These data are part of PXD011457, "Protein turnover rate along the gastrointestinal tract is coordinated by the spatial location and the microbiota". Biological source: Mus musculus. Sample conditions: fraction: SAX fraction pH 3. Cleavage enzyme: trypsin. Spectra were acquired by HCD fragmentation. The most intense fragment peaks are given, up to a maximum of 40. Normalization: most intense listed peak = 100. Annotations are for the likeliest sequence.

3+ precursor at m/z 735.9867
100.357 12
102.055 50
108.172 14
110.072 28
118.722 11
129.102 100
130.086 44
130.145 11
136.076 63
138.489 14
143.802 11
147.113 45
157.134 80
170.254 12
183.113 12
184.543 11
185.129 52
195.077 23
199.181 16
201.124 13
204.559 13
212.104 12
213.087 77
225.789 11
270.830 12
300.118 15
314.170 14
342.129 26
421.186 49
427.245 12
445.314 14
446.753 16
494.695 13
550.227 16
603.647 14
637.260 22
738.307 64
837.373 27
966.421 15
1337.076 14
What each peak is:
* 102.055 = imm. E
* 129.102 = y1-H2O
* 130.086 = y1-NH3
* 147.113 = y1
* 157.134 = a2
* 185.129 = b2
* 314.170 = b3
* 342.129 = int. PDE
* 421.186 = y3
* 550.227 = y4
* 637.260 = y5
* 738.307 = y6
* 837.373 = y7
* 966.421 = y8
Proposed sequence: AIEDEGGNPDEIEVTSEC[+57.0215]NK
How sure: highly likely
Other candidates: -
Mods: carbamidomethylation on C18 | Elemental formula: C88H140N24O40S | Precursor error: +0.2 ppm | Matched intensity: 56% | Bonds covered: 9 of 19 | Source protein: Scaffold attachment factor B1 (Safb, D3YXK2) | Protein's organism: Mus musculus | Measured neutral mass: 2204.938 Da | Order not shown by the fragments: A1-I2, D4-I12, C18-N19